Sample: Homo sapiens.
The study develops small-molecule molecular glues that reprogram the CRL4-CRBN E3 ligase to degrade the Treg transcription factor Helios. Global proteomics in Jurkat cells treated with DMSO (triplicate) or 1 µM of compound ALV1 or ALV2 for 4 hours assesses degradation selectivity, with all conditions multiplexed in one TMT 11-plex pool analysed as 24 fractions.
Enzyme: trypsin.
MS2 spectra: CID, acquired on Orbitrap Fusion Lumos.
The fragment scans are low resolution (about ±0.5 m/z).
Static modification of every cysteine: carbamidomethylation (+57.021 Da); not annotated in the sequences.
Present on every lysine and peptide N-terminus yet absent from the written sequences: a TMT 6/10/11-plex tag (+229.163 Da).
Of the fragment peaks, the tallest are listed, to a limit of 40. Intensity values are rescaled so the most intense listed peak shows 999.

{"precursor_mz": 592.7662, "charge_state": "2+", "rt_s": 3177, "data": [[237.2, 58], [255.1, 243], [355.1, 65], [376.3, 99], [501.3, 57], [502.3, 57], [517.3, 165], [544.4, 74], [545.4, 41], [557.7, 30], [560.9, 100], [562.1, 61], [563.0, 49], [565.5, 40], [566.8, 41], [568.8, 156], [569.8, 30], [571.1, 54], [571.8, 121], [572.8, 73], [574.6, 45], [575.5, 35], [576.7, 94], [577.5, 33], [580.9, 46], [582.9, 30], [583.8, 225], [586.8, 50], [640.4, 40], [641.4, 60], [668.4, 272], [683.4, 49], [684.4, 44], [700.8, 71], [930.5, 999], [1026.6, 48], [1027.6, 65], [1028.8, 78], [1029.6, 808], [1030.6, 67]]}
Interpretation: CYDFDVH
Reliability: favoured
Measured neutral mass: 1183.518 Da
Peak annotations:
930.5: b5
1029.6: b6
668.4: b3
255.1: y2
583.8: prec-H2O 2+
517.3: y4
1030.6: b6 isotope
237.2: y2-H2O
640.4: a3